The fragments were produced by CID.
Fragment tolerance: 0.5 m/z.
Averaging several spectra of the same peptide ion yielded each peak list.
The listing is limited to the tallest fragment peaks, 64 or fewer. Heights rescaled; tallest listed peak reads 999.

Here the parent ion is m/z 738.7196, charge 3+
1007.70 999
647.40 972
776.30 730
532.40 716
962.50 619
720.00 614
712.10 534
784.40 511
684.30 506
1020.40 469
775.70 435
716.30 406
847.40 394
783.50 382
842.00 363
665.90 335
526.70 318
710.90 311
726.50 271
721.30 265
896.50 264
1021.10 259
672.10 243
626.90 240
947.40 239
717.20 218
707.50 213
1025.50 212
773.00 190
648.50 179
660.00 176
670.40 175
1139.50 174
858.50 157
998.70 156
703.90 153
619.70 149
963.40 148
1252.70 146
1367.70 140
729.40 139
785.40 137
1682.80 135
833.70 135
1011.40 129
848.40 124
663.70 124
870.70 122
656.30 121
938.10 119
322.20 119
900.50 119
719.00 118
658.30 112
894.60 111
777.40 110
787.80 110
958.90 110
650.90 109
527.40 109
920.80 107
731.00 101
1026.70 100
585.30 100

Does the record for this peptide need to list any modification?
The answer is no.

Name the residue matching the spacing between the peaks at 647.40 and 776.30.
They sit 128.90 apart, and that matches glutamate (E) (residue mass 129.04).

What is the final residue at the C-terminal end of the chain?
Residue: arginine (R).

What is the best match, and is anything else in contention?
* SLPPFQILENLDAEDPLFR	very high

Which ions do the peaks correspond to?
{"y2": 322.20, "y4": 532.40, "b11^2+": 626.90, "y5": 647.40, "y5 13C": 648.50, "y11-H2O^2+": 650.90, "y11^2+": 660.00, "b6": 670.40, "b12^2+": 684.30, "y12-H2O^2+": 707.50, "b13-H2O^2+": 710.90, "y12^2+": 716.30, "b13^2+": 720.00, "y13^2+": 773.00, "b14-H2O^2+": 775.70, "y6": 776.30, "y6 13C": 777.40, "b7": 783.50, "b14^2+": 784.40, "b15^2+": 842.00, "y7": 847.40, "y7 13C": 848.40, "b8": 896.50, "b17-H2O^2+": 938.10, "b17^2+": 947.40, "y16^2+": 958.90, "y8": 962.50, "y8 13C": 963.40, "y17-H2O^2+": 998.70, "y17^2+": 1007.70, "b18^2+": 1020.40, "b9": 1025.50, "b9 13C": 1026.70, "b10": 1139.50, "b11": 1252.70, "b12": 1367.70, "b15": 1682.80}

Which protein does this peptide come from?
Uncharacterized transcriptional regulatory protein C3C7.04 (SPAC3C7.04, O14130), residues 504 to 522.

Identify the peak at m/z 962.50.
m/z 962.50 is assigned as y8, that is, the last 8 residues (DAEDPLFR), charge 1+.